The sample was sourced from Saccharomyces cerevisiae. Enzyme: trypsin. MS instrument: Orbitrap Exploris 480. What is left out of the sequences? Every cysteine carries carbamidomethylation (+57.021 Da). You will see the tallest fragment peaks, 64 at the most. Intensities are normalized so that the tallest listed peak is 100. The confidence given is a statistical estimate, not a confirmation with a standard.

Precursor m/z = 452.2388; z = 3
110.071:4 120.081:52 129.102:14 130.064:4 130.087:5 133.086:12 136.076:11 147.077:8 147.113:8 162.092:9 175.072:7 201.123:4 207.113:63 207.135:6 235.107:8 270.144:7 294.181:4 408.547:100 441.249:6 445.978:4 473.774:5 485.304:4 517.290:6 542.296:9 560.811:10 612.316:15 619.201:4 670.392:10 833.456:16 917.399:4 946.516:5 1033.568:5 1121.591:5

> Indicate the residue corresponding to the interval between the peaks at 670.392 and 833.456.
Measured gap 163.064 versus residue mass 163.063: a match to tyrosine (Y).

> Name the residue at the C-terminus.
The residue is lysine (K).

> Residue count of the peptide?
Peptide length = 11 residues.

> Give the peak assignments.
| m/z | ion |
|---|---|
| 207.11 | a2 |
| 120.08 | immonium F |
| 833.46 | y6 |
| 129.10 | y1-H2O |
| 136.08 | immonium Y |
| 560.81 | y9²⁺ |
| 670.39 | y5 |
| 542.30 | y4 |
| 147.08 | internal-SS-CO |
| 235.11 | b2 |
| 147.11 | y1 |
| 175.07 | internal-SS |
| 441.25 | y3 |
| 517.29 | y8²⁺ |
| 473.77 | y7²⁺ |
| 130.09 | y1-NH3 |
| 1033.57 | y8 |
| 294.18 | y2 |
| 201.12 | internal-SL |

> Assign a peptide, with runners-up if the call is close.
SFSSLYKTFFK (prob. 99%)

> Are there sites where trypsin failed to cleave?
The enzyme failed to cut after K7, giving a count of 1.